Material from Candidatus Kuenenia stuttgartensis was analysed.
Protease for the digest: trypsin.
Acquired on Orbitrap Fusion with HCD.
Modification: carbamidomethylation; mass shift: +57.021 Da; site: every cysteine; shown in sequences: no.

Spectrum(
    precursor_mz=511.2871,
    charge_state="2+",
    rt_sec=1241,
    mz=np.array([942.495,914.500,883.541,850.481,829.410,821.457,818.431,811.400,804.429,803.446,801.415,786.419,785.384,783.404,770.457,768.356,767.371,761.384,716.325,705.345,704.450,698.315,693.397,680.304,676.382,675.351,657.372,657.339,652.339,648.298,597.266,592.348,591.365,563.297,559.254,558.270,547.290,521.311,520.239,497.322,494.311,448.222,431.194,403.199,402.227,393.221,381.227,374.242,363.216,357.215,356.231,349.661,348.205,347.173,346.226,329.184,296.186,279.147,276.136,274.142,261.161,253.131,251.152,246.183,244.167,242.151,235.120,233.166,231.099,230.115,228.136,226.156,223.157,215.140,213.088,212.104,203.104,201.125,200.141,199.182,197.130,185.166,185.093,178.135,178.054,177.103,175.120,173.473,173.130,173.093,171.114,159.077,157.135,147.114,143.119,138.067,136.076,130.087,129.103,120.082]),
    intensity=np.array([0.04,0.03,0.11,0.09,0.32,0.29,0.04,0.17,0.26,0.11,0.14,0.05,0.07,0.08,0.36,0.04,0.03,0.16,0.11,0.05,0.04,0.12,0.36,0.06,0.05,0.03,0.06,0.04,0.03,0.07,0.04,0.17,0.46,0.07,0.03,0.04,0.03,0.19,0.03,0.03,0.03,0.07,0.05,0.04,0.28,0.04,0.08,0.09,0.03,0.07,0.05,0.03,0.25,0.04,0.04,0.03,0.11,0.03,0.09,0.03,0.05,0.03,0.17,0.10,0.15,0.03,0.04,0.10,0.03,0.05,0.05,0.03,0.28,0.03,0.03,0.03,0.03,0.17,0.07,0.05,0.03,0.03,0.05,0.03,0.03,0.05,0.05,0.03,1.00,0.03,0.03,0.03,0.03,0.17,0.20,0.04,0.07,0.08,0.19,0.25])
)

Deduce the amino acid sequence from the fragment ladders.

The precursor sits at m/z 511.2871 with charge 2+, so the neutral mass is 1020.560 Da.

Reading from the C-terminal end, the y series starts at water plus a proton (19.018):
y1 147.114: +128.096 = K
y2 246.183: +99.069 = V
y3 374.242: +128.059 = Q
y4 521.311: +147.069 = F
y5 592.348: +71.037 = A
y6 693.397: +101.049 = T
y7 821.457: +128.060 = Q
MH+ exceeds the last y ion by 200.11, corresponding to possibly L/I + S, or T + V

b ions, from the N-terminus, starting at a proton (1.007):
b2 201.125: +200.118 = possibly L/I + S, or T + V
b3 329.184: +128.059 = Q

Reading, N- to C-terminus: (200.118 Da)QTAFQVK (unresolved stretches are given as masses).

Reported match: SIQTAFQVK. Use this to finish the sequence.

200.118: SI, 200.116 by calculation
Its calculated mass is 1020.560 Da, and the precursor gives 1020.560.

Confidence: 99%
Annotation: {"Imm-F": 120.08, "y1-H2O": 129.10, "y1-NH3": 130.09, "y1": 147.11, "a2": 173.13, "b2": 201.13, "y2": 246.18, "y4++": 261.16, "b3": 329.18, "int AFQ": 347.17, "y3-H2O": 356.23, "y3-NH3": 357.22, "y3": 374.24, "y7-H2O++": 402.23, "int QTAF": 448.22, "y4": 521.31, "y5": 592.35, "y6": 693.40, "y7-H2O": 803.45, "y7-NH3": 804.43, "y7": 821.46}